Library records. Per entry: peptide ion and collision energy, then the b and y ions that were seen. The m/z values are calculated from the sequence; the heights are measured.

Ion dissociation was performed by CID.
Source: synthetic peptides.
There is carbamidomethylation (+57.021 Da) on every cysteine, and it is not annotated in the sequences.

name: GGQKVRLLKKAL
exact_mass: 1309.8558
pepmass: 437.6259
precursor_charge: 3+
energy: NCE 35
mzs: [132.102,203.139,243.109,313.690,331.234,370.232,371.204,421.303,459.329,470.272,470.837,490.822,534.884,554.869,572.413,590.388,598.914,626.373,627.424,739.457,852.541,980.636]
intensities: [6,9,3,11,6,43,6,20,9,6,49,34,100,83,9,46,60,3,3,3,6,6]
label: ["y1","y2","b3","b6++","y3","b7++","b4","y7++","y4","b5","y8++","b9++","y9++","b10++","y5","b11++","y10++","b6","y11++","b7","b8","b9"]

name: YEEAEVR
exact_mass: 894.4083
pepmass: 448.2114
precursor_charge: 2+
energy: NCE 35
mzs: [175.119,274.187,293.113,403.230,422.156,474.267,493.193,603.310,622.235,721.304,732.352]
intensities: [2,10,52,7,10,18,4,100,5,2,8]
label: ["y1","y2","b2","y3","b3","y4","b4","y5","b5","b6","y6"]

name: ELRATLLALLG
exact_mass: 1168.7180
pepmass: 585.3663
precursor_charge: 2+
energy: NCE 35
mzs: [189.123,243.134,302.207,373.245,399.235,434.766,470.272,486.329,491.308,520.845,547.850,571.320,684.404,797.488,868.525,981.609]
intensities: [3,4,2,2,1,4,1,3,64,2,100,6,2,4,6,24]
label: ["y2","b2","y3","y4","b3","b8++","b4","y5","b9++","y10++","b10++","b5","b6","b7","b8","b9"]

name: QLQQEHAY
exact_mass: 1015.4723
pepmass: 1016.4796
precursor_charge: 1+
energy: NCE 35
mzs: [390.177,519.220,627.310,647.278,764.369,775.337,835.406,888.421]
intensities: [23,5,12,9,27,12,100,5]
label: ["y3","y4","b5","y5","b6","y6","b7","y7"]

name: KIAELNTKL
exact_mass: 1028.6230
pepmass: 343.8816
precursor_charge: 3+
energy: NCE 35
mzs: [132.102,221.637,238.147,242.186,278.179,294.689,313.223,335.200,361.245,442.266,449.771,451.271,475.287,555.350]
intensities: [10,10,25,5,25,15,10,60,40,100,55,25,70,25]
label: ["y1","b4++","y4++","b2","b5++","y5++","b3","b6++","y3","b4","b8++","y8++","y4","b5"]

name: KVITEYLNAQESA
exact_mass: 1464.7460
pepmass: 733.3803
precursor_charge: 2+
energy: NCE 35
mzs: [228.171,306.130,341.255,424.250,434.188,442.302,481.271,505.225,516.790,571.345,580.819,619.268,645.340,688.856,847.492,895.416,961.535,1024.458,1032.572,1125.506,1160.631,1238.590,1289.674]
intensities: [1,10,13,2,12,7,2,13,3,31,6,30,64,100,48,26,29,6,28,24,28,4,15]
label: ["b2","y3","b3","b7++","y4","b4","b8++","y5","b9++","b5","b10++","y6","b11++","b12++","b7","y8","b8","y9","b9","y10","b10","y11","b11"]

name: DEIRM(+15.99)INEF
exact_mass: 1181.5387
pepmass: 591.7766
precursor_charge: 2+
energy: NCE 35
mzs: [245.077,295.129,358.161,387.694,409.172,444.716,469.742,509.237,514.262,522.256,661.297,669.291,774.381,825.392,888.424,938.476,1017.467]
intensities: [9,8,3,1,14,8,5,100,7,2,5,4,39,12,30,6,16]
label: ["b2","y2","b3","b6++","y3","b7++","y7++","b8++","b4","y4","b5","y5","b6","y6","b7","y7","b8"]

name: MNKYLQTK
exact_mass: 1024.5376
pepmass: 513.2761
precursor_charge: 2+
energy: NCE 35
mzs: [246.091,248.160,374.186,376.219,390.734,440.223,447.756,489.303,537.249,650.333,652.366,778.392,780.461,879.439,894.504]
intensities: [23,11,9,12,26,3,51,35,18,12,100,14,66,9,15]
label: ["b2","y2","b3","y3","y6++","b7++","y7++","y4","b4","b5","y5","b6","y6","b7","y7"]

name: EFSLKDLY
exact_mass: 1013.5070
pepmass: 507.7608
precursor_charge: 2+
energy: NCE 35
mzs: [182.081,269.647,277.118,295.165,326.189,360.682,364.150,369.705,410.192,417.224,443.239,477.234,538.287,605.329,651.371,720.356,738.403,833.440,885.472]
intensities: [100,1,14,9,6,7,3,9,10,41,6,13,30,3,10,9,29,52,4]
label: ["y1","y4++","b2","y2","y5++","b6++","b3","y6++","y3","b7++","y7++","b4","y4","b5","y5","b6","y6","b7","y7"]

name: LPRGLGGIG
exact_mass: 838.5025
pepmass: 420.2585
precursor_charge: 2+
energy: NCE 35
mzs: [189.123,211.144,212.637,246.145,303.166,326.200,363.716,367.245,382.742,473.272,537.351,594.372,629.373,651.394,726.426]
intensities: [5,5,2,2,2,16,23,3,100,2,9,6,5,53,5]
label: ["y2","b2","b4++","y3","y4","b7++","y8++","b3","b8++","y6","b5","b6","y7","b7","y8"]

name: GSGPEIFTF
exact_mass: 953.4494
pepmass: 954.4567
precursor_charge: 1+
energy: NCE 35
mzs: [414.202,428.178,527.286,541.262,688.330,753.382,789.378,810.403,897.435]
intensities: [2,9,3,69,81,76,100,33,2]
label: ["y3","b5","y4","b6","b7","y6","b8","y7","y8"]

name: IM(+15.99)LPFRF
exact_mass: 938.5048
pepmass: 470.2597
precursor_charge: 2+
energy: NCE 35
mzs: [261.127,322.187,340.200,374.211,387.720,413.718,566.309,618.332,679.393,774.433,826.428]
intensities: [61,4,2,47,21,10,92,1,100,1,6]
label: ["b2","y2","y5++","b3","b6++","y6++","y4","b5","y5","b6","y6"]

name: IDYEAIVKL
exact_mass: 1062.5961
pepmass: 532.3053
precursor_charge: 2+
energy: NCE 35
mzs: [229.118,260.197,359.265,392.182,418.250,466.758,472.349,475.763,521.224,543.386,592.261,672.429,705.345,804.414,835.492,932.509,950.519]
intensities: [29,40,23,8,12,90,16,25,13,22,17,18,39,100,77,29,18]
label: ["b2","y2","y3","b3","y7++","b8++","y4","y8++","b4","y5","b5","y6","b6","b7","y7","b8","y8"]